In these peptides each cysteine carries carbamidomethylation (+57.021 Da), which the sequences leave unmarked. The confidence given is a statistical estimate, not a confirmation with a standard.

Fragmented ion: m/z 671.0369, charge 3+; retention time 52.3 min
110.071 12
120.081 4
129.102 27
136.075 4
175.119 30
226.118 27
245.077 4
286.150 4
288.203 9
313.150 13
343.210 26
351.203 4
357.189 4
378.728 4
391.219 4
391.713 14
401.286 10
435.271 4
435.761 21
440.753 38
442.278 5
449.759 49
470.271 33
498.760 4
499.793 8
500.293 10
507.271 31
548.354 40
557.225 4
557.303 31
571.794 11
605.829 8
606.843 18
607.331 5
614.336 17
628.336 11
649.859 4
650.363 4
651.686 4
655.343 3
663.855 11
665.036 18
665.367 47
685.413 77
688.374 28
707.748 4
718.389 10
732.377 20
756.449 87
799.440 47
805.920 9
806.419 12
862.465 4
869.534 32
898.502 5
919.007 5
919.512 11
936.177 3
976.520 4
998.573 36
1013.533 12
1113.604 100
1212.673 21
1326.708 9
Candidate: REALSNKVDELAHFLLR - confident, 99%
Backbone bonds with an ion: 14 of 16 | From protein: Melanoma-associated antigen 4 (MAGEA4, P43358) | Residues: 107-123 | Organism: Homo sapiens | Neutral mass: 2010.089 Da | Residues the ladder does not order: R1-E2, N6-K7
Peak annotations: [(175.119, "y1+"), (288.203, "y2+"), (401.286, "y3+"), (548.354, "y4+"), (685.413, "y5+"), (343.210, "y5++"), (756.449, "y6+"), (378.728, "y6++"), (869.534, "y7+"), (435.271, "y7++"), (998.573, "y8+"), (499.793, "y8++"), (1113.604, "y9+"), (1212.673, "y10+"), (606.843, "y10++"), (286.150, "b2+"), (357.189, "b3+"), (470.271, "b4+"), (557.303, "b5+"), (799.440, "b7+"), (898.502, "b8+"), (449.759, "b8++"), (1013.533, "b9+"), (507.271, "b9++"), (571.794, "b10++"), (628.336, "b11++"), (1326.708, "b12+"), (663.855, "b12++"), (732.377, "b13++"), (805.920, "b14++"), (862.465, "b15++"), (919.007, "b16++"), (391.219, "b7-H2O++"), (391.713, "b7-NH3++"), (440.753, "b8-H2O++"), (498.760, "b9-NH3++"), (655.343, "b12-NH3++"), (442.278, "a4+"), (665.036, "p-H2O+++"), (665.367, "p-NH3+++"), (245.077, "int(DE)"), (110.071, "Imm-H"), (120.081, "Imm-F"), (500.293, "y8++ iso1"), (806.419, "b14++ iso1"), (919.512, "b16++ iso1")]

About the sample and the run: This one is from Homo sapiens. Fragmentation = HCD.